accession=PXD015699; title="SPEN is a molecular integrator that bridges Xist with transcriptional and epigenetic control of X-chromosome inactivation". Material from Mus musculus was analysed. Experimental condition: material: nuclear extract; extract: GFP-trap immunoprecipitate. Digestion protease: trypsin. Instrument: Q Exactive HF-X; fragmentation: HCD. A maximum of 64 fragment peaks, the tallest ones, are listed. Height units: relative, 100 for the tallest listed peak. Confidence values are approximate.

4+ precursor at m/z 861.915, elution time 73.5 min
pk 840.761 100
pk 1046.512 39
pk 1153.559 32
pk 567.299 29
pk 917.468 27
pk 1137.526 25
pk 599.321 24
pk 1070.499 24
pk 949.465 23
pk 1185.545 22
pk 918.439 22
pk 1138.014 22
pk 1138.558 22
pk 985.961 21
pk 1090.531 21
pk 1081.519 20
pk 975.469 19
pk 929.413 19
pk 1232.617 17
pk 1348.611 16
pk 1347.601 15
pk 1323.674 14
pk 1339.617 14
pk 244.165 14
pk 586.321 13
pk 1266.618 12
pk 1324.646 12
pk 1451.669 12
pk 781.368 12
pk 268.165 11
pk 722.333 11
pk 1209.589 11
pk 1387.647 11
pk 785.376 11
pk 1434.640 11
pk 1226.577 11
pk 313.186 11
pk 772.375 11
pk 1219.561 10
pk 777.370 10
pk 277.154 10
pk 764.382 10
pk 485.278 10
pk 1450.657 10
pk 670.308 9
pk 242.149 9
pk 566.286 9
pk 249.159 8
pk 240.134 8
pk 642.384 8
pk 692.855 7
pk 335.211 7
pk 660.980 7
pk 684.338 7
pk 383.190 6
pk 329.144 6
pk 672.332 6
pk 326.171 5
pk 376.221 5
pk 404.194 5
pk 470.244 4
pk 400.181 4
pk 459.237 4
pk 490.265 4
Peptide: SERSSSGLLEWDSKSDALETLGFLNHYQM[Oxidation]K, fairly high
Calculated mass: 3443.6303 Da; Matched intensity: 29%; Backbone bonds with an ion: 10 of 29; Organism: Mus musculus
Labelled peaks: 1046.512 (b10); 1153.559 (y9); 917.468 (b9); 1137.526 (b21-H2O^2); 949.465 (y7); 918.439 (b17^2); 1081.519 (b20-NH3^2); 1348.611 (b12 13C); 1347.601 (b12); 1266.618 (y10); 722.333 (y5); 1434.640 (b13); 772.375 (y6-CH4SO); 684.338 (y11^2); 404.194 (y3-H2O); 459.237 (b9^2)